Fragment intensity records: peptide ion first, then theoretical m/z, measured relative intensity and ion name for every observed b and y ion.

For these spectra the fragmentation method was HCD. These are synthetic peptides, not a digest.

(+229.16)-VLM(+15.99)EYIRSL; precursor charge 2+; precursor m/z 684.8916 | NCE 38
132.102 70 y1
219.134 230 y2
329.239 999 b1
375.235 160 y3
442.323 470 b2
488.319 70 y4
575.828 160 b7^2
589.358 130 b3
651.382 430 y5
718.401 330 b4
780.425 150 y6
881.464 210 b5
927.460 70 y7
994.548 80 b6
1040.544 120 y8
1150.649 539 b7

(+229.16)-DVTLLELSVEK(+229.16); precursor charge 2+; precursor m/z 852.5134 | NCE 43
345.197 999 b1
376.276 619 y1
444.266 450 b2
505.318 250 y2
545.313 689 b3
604.387 130 y3
658.397 529 b4
691.419 210 y4
771.481 270 b5
804.503 150 y5
900.524 360 b6
933.545 120 y6
1013.608 90 b7
1046.630 80 y7
1100.640 50 b8
1159.714 30 y8

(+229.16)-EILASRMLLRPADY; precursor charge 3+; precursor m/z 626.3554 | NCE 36
182.081 110 y1
297.108 60 y2
359.213 100 b1
450.279 130 b6^2
465.198 80 y4
472.297 180 b2
515.799 40 b7^2
572.341 999 b8^2
585.381 180 b3
621.299 30 y5
628.884 80 b9^2
656.418 120 b4
703.385 40 y12^2
706.934 30 b10^2
734.383 90 y6
743.450 30 b5
759.927 70 y13^2
847.467 70 y7
978.508 70 y8

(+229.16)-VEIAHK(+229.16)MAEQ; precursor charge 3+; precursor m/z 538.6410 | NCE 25
147.076 440 y1
276.119 120 y2
347.156 80 y3
390.234 320 b5^2
458.281 120 b2
478.197 200 y4
486.760 360 y6^2
522.279 80 y7^2
568.863 999 b6^2
571.365 160 b3
578.821 80 y8^2
634.383 280 b7^2
642.402 360 b4
669.902 519 b8^2
734.423 719 b9^2
835.455 200 y5
972.513 40 y6

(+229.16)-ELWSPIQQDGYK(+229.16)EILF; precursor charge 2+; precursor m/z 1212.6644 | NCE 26
359.213 150 b1
472.297 260 b2
658.376 460 b3
745.408 639 b4
840.464 50 y12^2
878.555 60 y5
952.520 190 b12^2
955.545 130 b6
1017.041 350 b13^2
1033.562 50 y15^2
1073.583 829 b14^2
1083.604 70 b7
1098.640 420 y7
1130.125 999 b15^2
1213.667 929 y8
1326.689 380 b9
1469.784 60 y10
1679.921 140 y12
1766.953 70 y13

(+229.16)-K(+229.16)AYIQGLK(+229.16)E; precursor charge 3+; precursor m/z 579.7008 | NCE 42
148.060 50 y1
294.218 360 b1^2
329.736 679 b2^2
411.268 999 b3^2
467.810 250 b4^2
505.318 370 y2
531.839 330 b5^2
560.350 310 b6^2
587.428 280 b1
616.892 60 b7^2
618.402 110 y3
658.465 170 b2
675.424 400 y4
803.482 190 y5
821.529 230 b3
916.567 80 y6
934.613 100 b4
1062.671 60 b5
1079.630 40 y7
1119.693 70 b6
1150.667 40 y8
1232.777 20 b7

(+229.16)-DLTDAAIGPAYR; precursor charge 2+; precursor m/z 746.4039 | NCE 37
175.119 450 y1
338.182 60 y2
345.197 709 b1
409.219 40 y3
458.281 210 b2
506.272 90 y4
559.329 120 b3
563.294 200 y5
674.356 789 b4
676.378 110 y6
745.393 490 b5
747.415 909 y7
816.430 789 b6
818.452 999 y8
929.514 250 b7
933.479 140 y9
986.536 270 b8
1034.526 200 y10
1147.611 340 y11
1154.625 30 b10
1317.689 90 b11

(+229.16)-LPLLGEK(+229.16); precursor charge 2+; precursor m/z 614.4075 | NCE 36
343.254 759 b1
376.276 150 y1
440.307 30 b2
443.284 70 y6^2
505.318 50 y2
553.391 80 b3
562.340 290 y3
666.475 70 b4
675.424 210 y4
723.497 20 b5
788.508 60 y5
852.539 30 b6
885.561 999 y6

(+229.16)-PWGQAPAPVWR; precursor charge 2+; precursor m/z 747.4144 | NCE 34
175.119 869 y1
327.223 50 b1
361.198 150 y2
460.267 40 y3
513.302 340 b2
557.319 280 y4
570.324 220 b3
698.382 639 b4
725.409 689 y6
769.419 999 b5
796.446 330 y7
866.472 50 b6
924.505 140 y8
937.509 719 b7
981.526 539 y9
1133.630 330 b9
1167.606 280 y10
1319.710 180 b10

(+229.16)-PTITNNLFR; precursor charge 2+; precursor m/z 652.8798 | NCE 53
175.119 999 y1
322.187 170 y2
327.223 30 b1
428.271 879 b2
435.271 80 y3
541.355 340 b3
549.314 40 y4
642.402 200 b4
663.357 40 y5
756.445 230 b5
764.405 40 y6
870.488 40 b6

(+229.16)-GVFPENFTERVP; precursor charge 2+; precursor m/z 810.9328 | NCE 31
116.071 30 y1
287.192 130 b1
371.240 180 y3
386.260 350 b2
533.328 490 b3
703.867 999 b10^2
748.399 40 y6
753.401 460 b11^2
759.424 210 b5
862.442 170 y7
873.467 80 b6
1020.535 60 b7
1088.537 589 y9
1235.605 260 y10
1250.625 120 b9

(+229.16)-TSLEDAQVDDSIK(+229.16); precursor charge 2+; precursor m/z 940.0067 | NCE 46
331.218 549 b1
376.276 639 y1
418.250 829 b2
489.360 110 y2
531.334 280 b3
576.392 290 y3
660.377 260 b4
691.419 90 y4
731.385 50 y11^2
775.404 999 b5
806.446 40 y5
846.441 160 b6
905.514 10 y6
974.499 100 b7
1303.621 10 b10

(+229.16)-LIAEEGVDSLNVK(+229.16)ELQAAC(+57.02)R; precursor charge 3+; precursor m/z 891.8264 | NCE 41
175.119 290 y1
335.150 40 y2
343.254 999 b1
406.187 110 y3
456.338 549 b2
477.224 130 y4
527.375 330 b3
602.837 80 y8^2
605.282 100 y5
652.371 70 y9^2
656.418 330 b4
709.393 60 y10^2
718.366 230 y6
785.461 200 b5
809.451 200 y12^2
842.482 290 b6
847.409 150 y7
941.551 100 b7
945.009 30 y15^2
978.556 40 b14^2
1056.578 150 b8
1109.570 40 y18^2
1143.609 60 b9
1204.667 60 y8